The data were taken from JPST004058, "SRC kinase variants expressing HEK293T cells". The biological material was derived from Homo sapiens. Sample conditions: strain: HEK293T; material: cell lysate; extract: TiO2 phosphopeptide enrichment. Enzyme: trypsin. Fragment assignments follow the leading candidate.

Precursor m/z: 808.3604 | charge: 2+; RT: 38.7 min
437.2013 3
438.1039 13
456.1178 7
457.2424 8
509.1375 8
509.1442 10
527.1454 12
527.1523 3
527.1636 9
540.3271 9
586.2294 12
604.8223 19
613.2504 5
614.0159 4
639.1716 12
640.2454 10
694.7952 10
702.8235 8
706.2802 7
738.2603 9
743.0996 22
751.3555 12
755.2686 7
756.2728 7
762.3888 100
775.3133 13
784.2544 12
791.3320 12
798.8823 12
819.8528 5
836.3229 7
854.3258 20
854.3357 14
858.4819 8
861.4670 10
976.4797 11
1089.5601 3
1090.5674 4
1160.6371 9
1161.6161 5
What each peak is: b3-18 438.1039, b3 456.1178, b4-18 509.1442, b4 527.1523, b5 640.2454, b6 755.2686, y7 762.3888, b7-18 836.3229, b7 854.3357, y8 861.4670, y9 976.4797, y10 1089.5601, y10 isotope 1090.5674
Leading candidate: DPY[Phospho]ALDVPNTAFGR
Reliability: 0.90
Lower-ranked matches: none
Modifications: phosphorylation on Y3
Cleavages seen: 5 of 13
Protein match: Melanoma inhibitory activity protein 2 (MIA2, Q96PC5)
Protein's organism: Homo sapiens
Order not fixed by the main ion series: D1-Y3, P8-R14